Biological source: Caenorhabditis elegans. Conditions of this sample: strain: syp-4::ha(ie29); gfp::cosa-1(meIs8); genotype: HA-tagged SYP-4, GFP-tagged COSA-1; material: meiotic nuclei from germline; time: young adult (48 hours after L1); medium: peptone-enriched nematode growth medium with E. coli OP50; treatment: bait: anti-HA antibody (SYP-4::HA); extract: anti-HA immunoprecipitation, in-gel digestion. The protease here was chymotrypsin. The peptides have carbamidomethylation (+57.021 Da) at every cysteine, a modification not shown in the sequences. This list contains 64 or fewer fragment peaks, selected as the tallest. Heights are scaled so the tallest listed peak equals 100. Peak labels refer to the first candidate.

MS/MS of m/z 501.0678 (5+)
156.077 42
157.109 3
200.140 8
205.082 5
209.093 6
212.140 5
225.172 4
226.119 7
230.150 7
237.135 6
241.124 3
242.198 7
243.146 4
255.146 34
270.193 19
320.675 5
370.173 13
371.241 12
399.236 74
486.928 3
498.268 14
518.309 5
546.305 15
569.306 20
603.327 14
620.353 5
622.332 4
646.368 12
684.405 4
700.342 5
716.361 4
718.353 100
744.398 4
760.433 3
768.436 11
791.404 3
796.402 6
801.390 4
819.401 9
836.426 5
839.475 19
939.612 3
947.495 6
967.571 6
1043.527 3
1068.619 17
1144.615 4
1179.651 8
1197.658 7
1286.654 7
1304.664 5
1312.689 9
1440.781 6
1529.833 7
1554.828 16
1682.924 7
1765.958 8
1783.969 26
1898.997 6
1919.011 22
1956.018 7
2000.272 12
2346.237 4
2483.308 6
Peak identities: 156.077 = y1 +H, 255.146 = y2 +V, 370.173 = y3 +D, 498.268 = y4 +K, 569.306 = y5 +A, 320.675 = y6^2 +A, 768.436 = y7 +K, 839.475 = y8 +A, 967.571 = y9 +K, 1068.619 = y10 +T, 1197.658 = y11 +E, 1312.689 = y12 +D, 1440.781 = y13 +K, 1554.828 = y14 +N, 1682.924 = y15 +K, 1783.969 = y16 +T, 1898.997 = y17 +D, 1956.018 = y18 +G, 270.193 = b2 +RI, 399.236 = b3 +E, 546.305 = b4 +F, 603.327 = b5 +G, 718.353 = b6 +D, 819.401 = b7 +T, 947.495 = b8 +K, 1304.664 = b11 +NKD, 2346.237 = b21, 237.135 = y2-H2O, 241.124 = y4-NH3^2, 622.332 = y6-H2O, 1179.651 = y11-H2O, 1765.958 = y16-H2O, 700.342 = b6-H2O, 801.390 = b7-H2O, 1043.527 = b9-H2O, 1286.654 = b11-H2O, 242.198 = a2, 371.241 = a3, 518.309 = a4, 791.404 = a7, 200.140 = internal KA, 212.140 = internal TK-H2O, 230.150 = internal TK, 243.146 = internal KN
Proposed peptide: RIEFGDTKNKDETKAKAAKDVH
Estimated probability: 99%
Runners-up: none
Monoisotopic mass: 2500.3034 Da
Mass error: -0.3 ppm
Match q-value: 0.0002
Source protein: Mitochondrial carrier (mtch-1, H2KYJ5)
Position in protein: 232-253
Observed mass: 2500.303 Da
Cleavage: one end was not made by the enzyme
Order taken from the database: R1-I2